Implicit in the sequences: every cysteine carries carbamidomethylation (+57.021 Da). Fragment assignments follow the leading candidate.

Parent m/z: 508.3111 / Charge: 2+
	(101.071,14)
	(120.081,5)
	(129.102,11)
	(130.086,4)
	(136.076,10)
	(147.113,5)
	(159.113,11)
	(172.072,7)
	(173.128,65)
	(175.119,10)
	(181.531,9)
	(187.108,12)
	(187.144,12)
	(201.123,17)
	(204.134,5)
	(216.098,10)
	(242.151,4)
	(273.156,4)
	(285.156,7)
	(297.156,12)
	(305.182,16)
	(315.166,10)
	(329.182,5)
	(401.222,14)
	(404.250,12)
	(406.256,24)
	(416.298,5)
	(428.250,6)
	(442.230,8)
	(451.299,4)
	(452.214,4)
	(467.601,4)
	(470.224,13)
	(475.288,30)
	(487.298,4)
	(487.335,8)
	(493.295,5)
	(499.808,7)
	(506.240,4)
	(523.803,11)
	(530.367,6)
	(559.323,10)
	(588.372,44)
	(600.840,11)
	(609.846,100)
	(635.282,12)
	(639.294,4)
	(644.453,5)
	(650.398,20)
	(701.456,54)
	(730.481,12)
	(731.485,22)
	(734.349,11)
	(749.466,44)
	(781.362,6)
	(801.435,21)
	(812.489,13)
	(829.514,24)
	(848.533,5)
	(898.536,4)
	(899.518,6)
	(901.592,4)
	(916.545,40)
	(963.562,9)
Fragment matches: y1 = 147.113, y2 = 204.134, y3 = 305.182, y4 = 404.250, y5 = 475.288, y6 = 588.372, y7 = 701.456, y8 = 829.514, y9 = 916.545, b2 = 187.108, b3 = 315.166, b4 = 428.250, b8 = 812.489, y1-H2O = 129.102, y1-NH3 = 130.086, y8-H2O^2+ = 406.256, y9-H2O = 898.536, y9-NH3 = 899.518, b3-H2O = 297.156, a2 = 159.113, int SQL = 329.182, Q immonium = 101.071
Candidate: VSQLLAVTGK
P(correct): 99%
Mods: none; Error: +0.3 ppm; Share of listed intensity explained: 40%; Taxon: Homo sapiens; Order not shown by the fragments: none

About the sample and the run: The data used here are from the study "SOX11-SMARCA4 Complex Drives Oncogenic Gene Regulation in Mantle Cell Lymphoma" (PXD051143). The sample analysed here came from Homo sapiens. Conditions of this sample: strain: JVM2; material: nuclear protein extract; genotype: BioID2 only (control); treatment: doxycycline 0.1 ug/mL and biotin 50 uM; time: 24 h; extract: streptavidin pull-down of biotinylated proteins. Proteins were cut into peptides with trypsin. Fragmentation by HCD; spectra measured on Orbitrap Fusion Lumos.